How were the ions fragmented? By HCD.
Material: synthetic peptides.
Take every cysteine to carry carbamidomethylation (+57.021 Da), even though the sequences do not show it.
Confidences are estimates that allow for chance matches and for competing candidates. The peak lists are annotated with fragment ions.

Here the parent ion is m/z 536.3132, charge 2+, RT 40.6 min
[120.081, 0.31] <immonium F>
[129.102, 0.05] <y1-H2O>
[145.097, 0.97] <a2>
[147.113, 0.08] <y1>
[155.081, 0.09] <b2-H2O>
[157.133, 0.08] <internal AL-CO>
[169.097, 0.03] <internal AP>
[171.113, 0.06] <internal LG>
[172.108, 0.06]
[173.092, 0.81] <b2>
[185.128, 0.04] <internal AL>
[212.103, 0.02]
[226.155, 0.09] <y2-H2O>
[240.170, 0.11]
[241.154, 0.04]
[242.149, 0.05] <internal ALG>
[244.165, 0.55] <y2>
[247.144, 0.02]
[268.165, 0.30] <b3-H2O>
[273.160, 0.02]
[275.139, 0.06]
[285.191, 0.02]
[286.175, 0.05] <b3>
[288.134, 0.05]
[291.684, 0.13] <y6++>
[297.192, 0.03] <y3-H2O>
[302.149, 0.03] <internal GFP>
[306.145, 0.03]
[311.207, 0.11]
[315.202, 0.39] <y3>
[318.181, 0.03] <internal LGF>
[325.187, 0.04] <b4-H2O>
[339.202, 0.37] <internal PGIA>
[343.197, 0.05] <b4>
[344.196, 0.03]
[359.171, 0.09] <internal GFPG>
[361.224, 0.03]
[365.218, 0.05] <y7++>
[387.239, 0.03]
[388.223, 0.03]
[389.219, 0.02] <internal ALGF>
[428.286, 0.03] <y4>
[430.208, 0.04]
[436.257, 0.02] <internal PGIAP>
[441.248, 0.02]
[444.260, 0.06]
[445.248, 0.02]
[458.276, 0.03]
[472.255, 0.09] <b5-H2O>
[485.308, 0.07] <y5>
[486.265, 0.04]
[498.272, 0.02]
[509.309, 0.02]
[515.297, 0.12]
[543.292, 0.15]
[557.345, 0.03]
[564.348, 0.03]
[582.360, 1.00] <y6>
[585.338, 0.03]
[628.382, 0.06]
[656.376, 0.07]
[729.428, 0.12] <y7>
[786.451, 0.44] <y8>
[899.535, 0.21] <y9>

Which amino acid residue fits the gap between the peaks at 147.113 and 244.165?
Measured gap 97.052 versus residue mass 97.053: a match to proline (P).

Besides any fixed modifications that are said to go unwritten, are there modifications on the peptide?
Negative.

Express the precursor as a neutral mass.
Applying (m/z − 1.00728) × 2 yields 1070.612 Da.

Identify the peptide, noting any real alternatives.
TALGFPGIAPK, firm

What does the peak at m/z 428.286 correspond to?
The peak at m/z 428.286 is y4: the last 4 residues (IAPK), charge 1+.

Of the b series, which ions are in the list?
b2, b3 and b4.

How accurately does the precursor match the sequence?
The m/z should be 536.3135 in theory, so the error is -0.5 ppm.

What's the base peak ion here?
mz=582.360; ion=y6; description=the last 6 residues (PGIAPK), charge 1+